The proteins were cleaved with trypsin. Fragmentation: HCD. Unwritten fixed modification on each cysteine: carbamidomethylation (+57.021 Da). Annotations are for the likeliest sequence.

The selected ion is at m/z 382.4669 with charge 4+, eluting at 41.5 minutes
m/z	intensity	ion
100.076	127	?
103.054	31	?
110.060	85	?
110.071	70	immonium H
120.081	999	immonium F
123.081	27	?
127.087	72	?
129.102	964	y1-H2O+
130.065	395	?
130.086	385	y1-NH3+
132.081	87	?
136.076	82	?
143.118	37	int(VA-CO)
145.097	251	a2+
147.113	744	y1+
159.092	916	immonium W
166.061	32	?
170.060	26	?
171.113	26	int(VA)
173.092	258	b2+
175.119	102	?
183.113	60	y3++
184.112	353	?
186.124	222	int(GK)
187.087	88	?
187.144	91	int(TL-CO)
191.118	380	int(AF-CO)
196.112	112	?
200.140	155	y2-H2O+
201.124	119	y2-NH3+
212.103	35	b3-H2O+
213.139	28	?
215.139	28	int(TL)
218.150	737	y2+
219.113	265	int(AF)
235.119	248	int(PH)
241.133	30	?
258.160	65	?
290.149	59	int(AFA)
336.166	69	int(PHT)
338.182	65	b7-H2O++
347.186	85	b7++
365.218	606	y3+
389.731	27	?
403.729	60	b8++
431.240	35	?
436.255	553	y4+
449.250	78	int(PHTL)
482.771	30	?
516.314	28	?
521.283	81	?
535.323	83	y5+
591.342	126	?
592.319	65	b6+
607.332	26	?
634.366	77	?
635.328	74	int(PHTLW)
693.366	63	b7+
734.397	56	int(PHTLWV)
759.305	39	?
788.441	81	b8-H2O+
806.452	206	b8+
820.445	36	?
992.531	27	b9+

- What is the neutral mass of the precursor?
  (m/z − 1.00728) × 4 = 1525.838 Da.

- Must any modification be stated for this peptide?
  No, there is none to report.

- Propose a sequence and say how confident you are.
  ATGKPHTLWVAFAK, probability 99%

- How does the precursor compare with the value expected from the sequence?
  -1.3 ppm, based on a calculated m/z of 382.4674.

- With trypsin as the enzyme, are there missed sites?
  Missed sites: 0.

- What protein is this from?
  Pre-mRNA-splicing factor SYF1 (XAB2, Q9HCS7, Homo sapiens), residues 390 to 403.

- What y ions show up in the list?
  y1, y2, y3, y4 and y5.